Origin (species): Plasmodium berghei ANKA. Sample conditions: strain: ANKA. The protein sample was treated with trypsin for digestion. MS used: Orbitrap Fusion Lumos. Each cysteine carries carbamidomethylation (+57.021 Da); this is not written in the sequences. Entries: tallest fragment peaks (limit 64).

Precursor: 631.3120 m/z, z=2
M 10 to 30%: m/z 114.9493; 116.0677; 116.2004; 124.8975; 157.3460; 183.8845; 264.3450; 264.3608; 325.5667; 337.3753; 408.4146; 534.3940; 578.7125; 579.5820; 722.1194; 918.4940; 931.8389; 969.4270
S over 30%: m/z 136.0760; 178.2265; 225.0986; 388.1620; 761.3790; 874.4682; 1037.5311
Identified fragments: {"y6+": 761.3790, "y7+": 874.4682, "y8+": 1037.5311, "b2+": 225.0986, "b3+": 388.1620, "immonium Y": 136.0760}
Possible identities:
#1 SHYITEQIDR, probability 0.90
Molecular formula: C54H84N16O19
Precursor mass error: -0.3 ppm
Explained intensity: 46%
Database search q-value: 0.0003
Species: Plasmodium berghei
Precursor neutral mass: 1260.609 Da